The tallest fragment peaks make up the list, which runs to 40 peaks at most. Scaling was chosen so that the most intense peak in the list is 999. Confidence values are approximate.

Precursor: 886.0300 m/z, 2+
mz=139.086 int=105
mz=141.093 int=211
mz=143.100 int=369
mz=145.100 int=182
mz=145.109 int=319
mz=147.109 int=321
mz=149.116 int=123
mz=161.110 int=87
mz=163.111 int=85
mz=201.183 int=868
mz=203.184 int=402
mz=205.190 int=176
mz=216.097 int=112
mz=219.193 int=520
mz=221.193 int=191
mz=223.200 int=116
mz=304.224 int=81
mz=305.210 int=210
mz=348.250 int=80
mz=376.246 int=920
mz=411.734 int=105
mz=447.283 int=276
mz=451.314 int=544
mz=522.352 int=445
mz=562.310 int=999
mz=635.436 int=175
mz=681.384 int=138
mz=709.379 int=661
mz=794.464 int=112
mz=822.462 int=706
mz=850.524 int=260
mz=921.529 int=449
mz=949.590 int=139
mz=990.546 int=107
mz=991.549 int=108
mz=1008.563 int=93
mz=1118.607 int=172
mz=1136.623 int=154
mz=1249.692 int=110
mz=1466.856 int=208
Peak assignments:
451.314	y1 +K(+304.21)
522.352	y2 +A
635.436	y3 +I
850.524	y5 +SQ
949.590	y6 +V
376.246	b1 +(+304.21)-A
447.283	b2 +A
562.310	b3 +D
709.379	b4 +F
822.462	b5 +L
921.529	b6 +V
1008.563	b7 +S
1136.623	b8 +Q
1249.692	b9 +I
990.546	b7-H2O
1118.607	b8-H2O
348.250	a1
681.384	a4
794.464	a5
216.097	internal SQ
305.210	cleaved tag
991.549	b7-H2O M+1
Rank 1: (+304.21)-AADFLVSQIAK(+304.21)
Reliability: high
Modified residues: an iTRAQ 8-plex tag on the N-terminus and an iTRAQ 8-plex tag on K11
Chemical formula: C67[13C]14H135N19[15N]2O22
Calculated monoisotopic mass: 1770.0501 Da
Precursor error: -2.6 ppm
Cleavages seen: 10 of 10
Source protein: Chaperonin GroEL (groEL1, B0JUI2)
Measured neutral mass: 1770.045 Da
Residues the ladder does not order: none

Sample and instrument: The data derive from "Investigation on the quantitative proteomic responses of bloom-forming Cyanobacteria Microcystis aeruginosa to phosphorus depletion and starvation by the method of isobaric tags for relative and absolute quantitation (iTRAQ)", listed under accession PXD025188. The sample analysed here came from Microcystis aeruginosa. The sample: strain: FACHB-905; material: cells; medium: BG-11 with varied phosphorus; time: 7 days; mixed conditions: phosphorus 5.4 mg/L (2 replicates), 0.054 mg/L (3 replicates), 0 mg/L (3 replicates); fraction: SCX fraction 5. The digesting enzyme was trypsin. Mass spectrometer: Q Exactive HF. Fragmentation method: HCD.